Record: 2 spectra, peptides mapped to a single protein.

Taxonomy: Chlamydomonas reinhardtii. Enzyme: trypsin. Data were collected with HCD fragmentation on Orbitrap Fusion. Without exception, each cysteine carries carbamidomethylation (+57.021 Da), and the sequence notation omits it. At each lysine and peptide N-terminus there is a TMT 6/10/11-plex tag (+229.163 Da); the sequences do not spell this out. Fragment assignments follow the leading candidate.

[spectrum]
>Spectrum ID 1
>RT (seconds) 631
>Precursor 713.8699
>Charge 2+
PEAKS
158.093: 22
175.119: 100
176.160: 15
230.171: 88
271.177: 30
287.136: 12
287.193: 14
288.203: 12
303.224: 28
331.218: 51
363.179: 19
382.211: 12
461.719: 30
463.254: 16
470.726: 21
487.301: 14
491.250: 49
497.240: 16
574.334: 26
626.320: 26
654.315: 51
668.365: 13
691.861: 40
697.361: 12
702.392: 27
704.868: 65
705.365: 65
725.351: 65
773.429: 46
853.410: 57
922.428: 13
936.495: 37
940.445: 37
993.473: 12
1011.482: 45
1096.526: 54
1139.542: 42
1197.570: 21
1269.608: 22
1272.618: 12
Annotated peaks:
y1 +R 175.119
y2 +I 288.203
y4 +AQ 487.301
y5 +S 574.334
y6 +Q 702.392
y7 +A 773.429
y8 +Y 936.495
y9 +C 1096.526
b1 +T 331.218
b2 +C 491.250
b3 +Y 654.315
b4 +A 725.351
b5 +Q 853.410
b6 +S 940.445
b7 +A 1011.482
b8 +Q 1139.542
y1-17 158.093
y2-17 271.177
b6-18 922.428
b7-18 993.473
a1 303.224
a2 463.254
a3 626.320
a4 697.361
prec-18^2 704.868
prec-17^2 705.365
internal AQS 287.136
intact tag 230.171
Peptide candidates:
1. TCYAQSAQIR - 0.99

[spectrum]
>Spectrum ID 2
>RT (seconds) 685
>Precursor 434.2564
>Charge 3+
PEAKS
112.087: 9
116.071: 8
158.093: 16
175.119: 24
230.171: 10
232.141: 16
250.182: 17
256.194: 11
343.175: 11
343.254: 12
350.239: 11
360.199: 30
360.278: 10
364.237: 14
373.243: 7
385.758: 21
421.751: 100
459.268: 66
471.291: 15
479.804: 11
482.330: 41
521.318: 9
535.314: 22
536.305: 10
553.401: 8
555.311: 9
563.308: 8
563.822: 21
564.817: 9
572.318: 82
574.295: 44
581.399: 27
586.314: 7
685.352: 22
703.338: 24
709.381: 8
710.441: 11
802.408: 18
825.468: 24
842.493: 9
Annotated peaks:
y1 +R 175.119
y2 +G 232.141
y3 +Q 360.199
y4 +V 459.268
y5 +D 574.295
y6 +E 703.338
y7 +V 802.408
b1 +L 343.254
b2^2 +R 250.182
b4^2 +VE 364.237
b5 +D 842.493
b5^2 421.751
b7^2 +VQ 535.314
b8^2 +G 563.822
y1-17 158.093
y3-17 343.175
b2-17 482.330
b3-17 581.399
b4-17 710.441
b5-17 825.468
b8-17^2 555.311
immonium R-17 112.087
intact tag 230.171
Peptide candidates:
1. LRVEDVQGR - 0.99

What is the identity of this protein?
Small ribosomal subunit protein eS1 (CHLREDRAFT_168484, A8HS48).

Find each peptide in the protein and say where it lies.
LRVEDVQGR (86-94), TCYAQSAQIR (153-162).

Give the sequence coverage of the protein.
7% coverage, from 19 of 259 residues.